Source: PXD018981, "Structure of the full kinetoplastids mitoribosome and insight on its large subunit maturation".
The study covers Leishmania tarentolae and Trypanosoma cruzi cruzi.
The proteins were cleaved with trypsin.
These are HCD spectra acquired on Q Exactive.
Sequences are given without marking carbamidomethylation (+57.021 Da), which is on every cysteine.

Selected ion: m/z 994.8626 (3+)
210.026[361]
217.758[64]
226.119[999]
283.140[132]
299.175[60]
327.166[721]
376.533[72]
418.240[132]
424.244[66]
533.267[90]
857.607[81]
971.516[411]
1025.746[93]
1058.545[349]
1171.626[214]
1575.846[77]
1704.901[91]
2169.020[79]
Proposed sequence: VVPQTPVTEVIDEFEKLSPLIDDTAAR - 90%
Molecular formula: C133H216N32O45
Calculated mass: 2981.5597 Da
Intensity explained: 49%
Bond coverage: 6 of 26
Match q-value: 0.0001
Source protein: Uncharacterized protein (LtaPh_3007200, A0A640KLP6)
Position in protein: 91-117
Organism: Leishmania tarentolae
Assigned peaks: {"int PQT": 327.17, "y4+": 418.24, "y5+": 533.27, "y9+": 971.52, "y10+": 1058.55, "y11+": 1171.63, "y14+": 1575.85}